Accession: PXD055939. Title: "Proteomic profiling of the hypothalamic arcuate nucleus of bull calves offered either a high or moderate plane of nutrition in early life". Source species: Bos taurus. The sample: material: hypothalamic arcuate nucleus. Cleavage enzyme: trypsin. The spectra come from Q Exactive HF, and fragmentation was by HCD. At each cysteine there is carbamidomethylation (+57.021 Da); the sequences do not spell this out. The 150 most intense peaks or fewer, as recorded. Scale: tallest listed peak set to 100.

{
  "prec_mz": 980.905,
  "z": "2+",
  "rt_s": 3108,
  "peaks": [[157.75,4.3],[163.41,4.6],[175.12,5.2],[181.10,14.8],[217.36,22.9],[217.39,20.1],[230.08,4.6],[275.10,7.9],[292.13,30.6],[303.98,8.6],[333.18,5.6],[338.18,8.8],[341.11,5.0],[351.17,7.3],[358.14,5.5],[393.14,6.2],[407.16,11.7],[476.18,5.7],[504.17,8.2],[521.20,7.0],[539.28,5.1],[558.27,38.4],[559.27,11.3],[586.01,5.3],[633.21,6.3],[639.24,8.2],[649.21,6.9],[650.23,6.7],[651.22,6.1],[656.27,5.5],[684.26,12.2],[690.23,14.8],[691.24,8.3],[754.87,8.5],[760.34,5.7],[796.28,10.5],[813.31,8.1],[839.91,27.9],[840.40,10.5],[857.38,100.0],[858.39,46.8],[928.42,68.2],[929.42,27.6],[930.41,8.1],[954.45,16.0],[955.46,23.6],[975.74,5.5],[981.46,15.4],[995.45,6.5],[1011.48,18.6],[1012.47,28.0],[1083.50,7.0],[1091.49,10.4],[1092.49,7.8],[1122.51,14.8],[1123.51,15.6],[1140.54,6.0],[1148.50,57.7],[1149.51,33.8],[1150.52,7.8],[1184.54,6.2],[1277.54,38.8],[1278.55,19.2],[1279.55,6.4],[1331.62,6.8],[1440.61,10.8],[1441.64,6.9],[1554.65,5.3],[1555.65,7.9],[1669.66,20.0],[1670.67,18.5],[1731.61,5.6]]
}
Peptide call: YQDNYEGYAPSDGYYR
Assignment confidence: high
Modifications: none; Formula: C88H113N21O31; Calculated monoisotopic mass: 1959.7911 Da; Share of listed intensity explained: 62%; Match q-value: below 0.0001; Species: Bos taurus; Neutral mass: 1959.795 Da; Order not shown by the fragments: Y1-Q2, P10-D12, G13-Y14
Peak assignments: y1 +R 175.12 | y2 +Y 338.18 | y4 +GY 558.27 | y7 +PSD 857.38 | y8 +A 928.42 | y9 +Y 1091.49 | y10 +G 1148.50 | y11 +E 1277.54 | y12 +Y 1440.61 | y13 +N 1554.65 | y14 +D 1669.66 | b2 +YQ 292.13 | b3 +D 407.16 | b4 +N 521.20 | b5 +Y 684.26 | b6 +E 813.31 | y5-NH3 656.27 | b2-NH3 275.10 | b4-NH3 504.17 | b6-NH3 796.28 | int(DN) 230.08 | int(QDN) 358.14 | int(DNY) 393.14 | y4 M+1 559.27 | y7 M+1 858.39 | y8 M+1 929.42 | y9 M+1 1092.49 | y10 M+1 1149.51 | y10 M+2 1150.52 | y11 M+1 1278.55 | y11 M+2 1279.55 | y13 M+1 1555.65 | y14 M+1 1670.67